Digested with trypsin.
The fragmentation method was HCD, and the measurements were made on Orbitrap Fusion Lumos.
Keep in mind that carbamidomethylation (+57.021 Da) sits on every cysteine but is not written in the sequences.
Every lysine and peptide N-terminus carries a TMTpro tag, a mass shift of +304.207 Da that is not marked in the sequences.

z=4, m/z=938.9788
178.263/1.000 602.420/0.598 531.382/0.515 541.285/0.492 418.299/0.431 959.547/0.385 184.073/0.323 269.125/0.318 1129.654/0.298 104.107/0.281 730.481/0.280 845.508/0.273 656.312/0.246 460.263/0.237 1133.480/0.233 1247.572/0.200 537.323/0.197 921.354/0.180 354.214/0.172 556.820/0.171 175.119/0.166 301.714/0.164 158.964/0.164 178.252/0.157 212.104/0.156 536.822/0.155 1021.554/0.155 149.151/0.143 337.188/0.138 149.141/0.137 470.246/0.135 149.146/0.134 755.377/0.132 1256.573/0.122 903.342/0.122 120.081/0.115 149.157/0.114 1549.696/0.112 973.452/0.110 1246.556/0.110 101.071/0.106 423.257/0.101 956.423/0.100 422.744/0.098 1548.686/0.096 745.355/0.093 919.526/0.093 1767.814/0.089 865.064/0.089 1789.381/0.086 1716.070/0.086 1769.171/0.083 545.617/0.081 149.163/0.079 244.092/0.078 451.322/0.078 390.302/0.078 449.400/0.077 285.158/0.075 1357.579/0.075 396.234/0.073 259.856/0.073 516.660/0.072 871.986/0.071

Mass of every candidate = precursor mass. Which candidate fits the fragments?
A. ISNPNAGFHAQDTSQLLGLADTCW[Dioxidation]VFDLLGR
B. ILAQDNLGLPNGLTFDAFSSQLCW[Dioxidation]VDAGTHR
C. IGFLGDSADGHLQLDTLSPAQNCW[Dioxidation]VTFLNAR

Selected: B, ILAQDNLGLPNGLTFDAFSSQLCW[Dioxidation]VDAGTHR. In terms of matched b and y ions, the counts are 2 for A, 16 for B and 2 for C.

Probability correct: 90%
Fragment assignments: b3 (602.42), b2 (531.38), y5 (541.29), b1 (418.30), b6 (959.55), int PNG (269.13), b8 (1129.65), b4 (730.48), b5 (845.51), y6 (656.31), y9 (1133.48), y1 (175.12), int PN (212.10), y4 (470.25), y7 (755.38), imm F (120.08), y13 M+1 (1549.70), y8 (973.45), y10 (1246.56), imm Q (101.07), y8-NH3 (956.42), y13 (1548.69), int QD (244.09), a1 (390.30), int NLG (285.16)